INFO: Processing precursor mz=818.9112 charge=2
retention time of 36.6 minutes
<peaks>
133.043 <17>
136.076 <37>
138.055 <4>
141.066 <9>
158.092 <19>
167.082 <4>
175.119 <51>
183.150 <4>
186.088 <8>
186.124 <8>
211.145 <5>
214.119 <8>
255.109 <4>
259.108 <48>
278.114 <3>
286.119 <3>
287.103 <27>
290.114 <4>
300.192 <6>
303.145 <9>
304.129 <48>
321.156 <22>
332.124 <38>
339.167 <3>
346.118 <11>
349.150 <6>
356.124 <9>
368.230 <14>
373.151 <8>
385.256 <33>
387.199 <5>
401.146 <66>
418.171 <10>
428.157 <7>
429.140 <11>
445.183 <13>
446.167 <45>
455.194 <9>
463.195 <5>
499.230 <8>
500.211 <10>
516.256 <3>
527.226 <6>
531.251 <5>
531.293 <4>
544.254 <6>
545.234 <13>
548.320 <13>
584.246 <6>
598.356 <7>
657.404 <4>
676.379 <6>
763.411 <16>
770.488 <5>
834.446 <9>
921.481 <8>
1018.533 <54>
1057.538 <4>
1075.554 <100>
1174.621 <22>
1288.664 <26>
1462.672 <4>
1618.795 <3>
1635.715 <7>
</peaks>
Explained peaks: 175.119 (y1 +R), 385.256 (y3 +PL), 548.320 (y4 +Y), 676.379 (y5 +Q), 763.411 (y6 +S), 834.446 (y7 +A), 921.481 (y8 +S), 1018.533 (y9 +P), 1075.554 (y10 +G), 1174.621 (y11 +V), 1288.664 (y12 +N), 186.088 (b1 +(+57.02)-Q), 349.150 (b2 +Y), 463.195 (b3 +N), 368.230 (y3-NH3), 531.293 (y4-NH3), 1057.538 (y10-H2O), 332.124 (b2-NH3), 445.183 (b3-H2O), 446.167 (b3-NH3), 544.254 (b4-H2O), 545.234 (b4-NH3), 158.092 (a1), 321.156 (a2), 183.150 (int. PL-CO), 186.124 (int. NV-CO), 211.145 (int. PL), 214.119 (int. NV), 278.114 (int. YN), 136.076 (Imm-Y)
What it could be:
* (+57.02)-QYNVGPSASQYPLR [toss-up, 40%]
* other [toss-up, 60%]
Observed mass: 1635.808 Da

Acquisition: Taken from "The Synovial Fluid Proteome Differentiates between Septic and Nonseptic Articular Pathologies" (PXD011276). Material from Equus caballus was analysed. Sample conditions: material: synovial fluid; health: healthy; collection: post mortem, abattoir; extract: ProteoMiner low-abundance protein enrichment, on-bead tryptic digest. Proteins were digested with trypsin. MS/MS acquired on Q Exactive.